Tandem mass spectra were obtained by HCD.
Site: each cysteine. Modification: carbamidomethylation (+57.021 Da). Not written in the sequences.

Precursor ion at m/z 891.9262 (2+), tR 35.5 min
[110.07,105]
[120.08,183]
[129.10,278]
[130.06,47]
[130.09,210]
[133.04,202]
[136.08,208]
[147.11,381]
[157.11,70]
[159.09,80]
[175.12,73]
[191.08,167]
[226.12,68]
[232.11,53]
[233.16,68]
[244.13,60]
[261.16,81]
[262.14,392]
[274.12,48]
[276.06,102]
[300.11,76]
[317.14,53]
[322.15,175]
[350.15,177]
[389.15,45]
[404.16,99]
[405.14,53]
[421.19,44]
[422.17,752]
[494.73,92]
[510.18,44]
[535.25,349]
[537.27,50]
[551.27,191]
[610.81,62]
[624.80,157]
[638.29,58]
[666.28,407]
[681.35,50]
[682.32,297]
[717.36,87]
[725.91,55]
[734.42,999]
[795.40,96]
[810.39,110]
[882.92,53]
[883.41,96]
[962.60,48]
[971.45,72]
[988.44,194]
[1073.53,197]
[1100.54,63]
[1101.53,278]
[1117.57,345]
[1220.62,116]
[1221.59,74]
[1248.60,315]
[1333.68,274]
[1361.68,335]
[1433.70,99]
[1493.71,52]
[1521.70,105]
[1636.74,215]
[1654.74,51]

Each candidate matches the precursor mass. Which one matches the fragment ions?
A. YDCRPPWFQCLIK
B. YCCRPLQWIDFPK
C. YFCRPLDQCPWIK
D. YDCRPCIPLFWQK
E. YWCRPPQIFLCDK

E, peptide YWCRPPQIFLCDK. Compare the matched b and y ions: 3 for A, 3 for B, 3 for C, 3 for D and 23 for E.

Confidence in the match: 99%
Assignments: 147.11 = y1, 262.14 = y2, 422.17 = y3, 535.25 = y4, 682.32 = y5, 795.40 = y6, 1117.57 = y9, 1433.70 = y11, 717.36 = y11^2, 810.39 = y12^2, 350.15 = b2, 510.18 = b3, 666.28 = b4, 988.44 = b7, 494.73 = b7^2, 1101.53 = b8, 551.27 = b8^2, 1248.60 = b9, 624.80 = b9^2, 1361.68 = b10, 681.35 = b10^2, 1521.70 = b11, 1636.74 = b12, 129.10 = y1-H2O, 130.09 = y1-NH3, 244.13 = y2-H2O, 404.16 = y3-H2O, 405.14 = y3-NH3, 1100.54 = y9-NH3, 322.15 = a2, 638.29 = a4, 1073.53 = a8, 1333.68 = a10, 1493.71 = a11, 882.92 = precursor-H2O^2, 883.41 = precursor-NH3^2, 226.12 = internal PQ, 233.16 = internal IF-CO, 261.16 = internal IF, 274.12 = internal LC, 276.06 = internal CD, 317.14 = internal CR, 389.15 = internal LCD, 421.19 = internal FLC, 120.08 = immonium F, 133.04 = immonium C(cam), 136.08 = immonium Y, 159.09 = immonium W